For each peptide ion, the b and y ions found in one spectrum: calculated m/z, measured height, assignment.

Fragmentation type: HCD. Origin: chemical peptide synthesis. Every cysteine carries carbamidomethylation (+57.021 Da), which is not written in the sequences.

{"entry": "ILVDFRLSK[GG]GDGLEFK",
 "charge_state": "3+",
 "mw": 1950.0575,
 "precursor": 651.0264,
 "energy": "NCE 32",
 "mz": [862.952,755.904,919.494,813.418,227.175,294.181,593.329,147.113,765.378,423.224,682.370,536.308,708.356,1094.548,1207.632],
 "I": [10000,6099,4199,3899,3000,2600,1600,900,800,500,300,200,200,200,200],
 "label": ["y14^2+","y12^2+","y15^2+","y13^2+","b2","y2","y5","y1","y7","y3","y11^2+","y4","y6","y9","y10"]}

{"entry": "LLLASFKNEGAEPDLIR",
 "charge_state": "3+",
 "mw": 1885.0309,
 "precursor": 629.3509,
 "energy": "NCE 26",
 "mz": [830.439,227.175,613.367,773.897,738.378,307.187,870.468,340.259,1113.553,742.409,886.981,401.287,621.328,694.862,813.446,175.119,999.511,288.203,411.297,516.314,1144.636,1073.599,1241.648,1273.679,537.303,1016.578],
 "I": [10000,5098,5000,4700,2800,1801,1200,1100,1100,1000,900,700,700,700,500,400,400,300,300,300,300,200,200,200,100,100],
 "label": ["y15^2+","b2","y5","y14^2+","y13^2+","y5^2+","y8","b3","y10","y6","y16^2+","y3","y11^2+","y12^2+","y7","y1","y9","y2","b4","y4","b11","b10","y11","b12","b10^2+","b9"]}

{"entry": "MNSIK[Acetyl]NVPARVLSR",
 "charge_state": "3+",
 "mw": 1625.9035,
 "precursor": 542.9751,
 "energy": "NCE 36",
 "mz": [591.359,691.417,748.439,647.901,506.307,175.119,399.751,246.091,449.285,333.123,375.235,474.303,262.151],
 "I": [10000,10000,6401,4099,3401,1600,1600,1200,1100,600,200,200,100],
 "label": ["y10^2+","y12^2+","y13^2+","y11^2+","y9^2+","y1","y7^2+","b2","y8^2+","b3","y3","y4","y2"]}

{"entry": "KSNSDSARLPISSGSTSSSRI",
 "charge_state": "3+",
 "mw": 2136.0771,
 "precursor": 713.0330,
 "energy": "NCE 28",
 "mz": [1004.998,961.482,803.431,860.945,904.461,968.464,585.317],
 "I": [10000,3635,2727,1818,1818,1818,909],
 "label": ["y20^2+","y19^2+","y16^2+","y17^2+","y18^2+","y10","b11^2+"]}

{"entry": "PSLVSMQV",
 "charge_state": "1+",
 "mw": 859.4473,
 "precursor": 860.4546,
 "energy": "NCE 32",
 "mz": [298.176,397.245,484.277,185.092,246.145,615.317,743.376,377.185],
 "I": [10000,3701,3000,2900,1801,1200,1100,600],
 "label": ["b3","b4","b5","b2","y2","b6","b7","y3"]}

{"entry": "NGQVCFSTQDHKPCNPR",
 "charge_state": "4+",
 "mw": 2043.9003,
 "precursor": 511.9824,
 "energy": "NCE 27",
 "mz": [512.243,549.577,582.600,743.846,670.312,823.862,643.298,496.233,644.293,626.796,300.130,454.730,447.211,172.072,576.272,873.396,399.199,418.200,559.229,625.286,771.393,908.452,272.172,322.153,386.200,175.119,303.489,384.517,468.210,701.812],
 "I": [10000,7700,5098,4900,4700,3401,2600,2400,1801,1700,1600,1500,1400,1200,1000,800,500,400,300,300,300,300,200,200,200,100,100,100,100,100],
 "label": ["y8^2+","y13^3+","y14^3+","y12^2+","y11^2+","y13^2+","y5","y12^3+","y16^3+","y10^2+","b3","y7^2+","y11^3+","b2","y9^2+","y14^2+","b4","y10^3+","b5","y15^3+","y6","y7","y2","y5^2+","y6^2+","y1","y7^3+","y9^3+","b12^3+","b12^2+"]}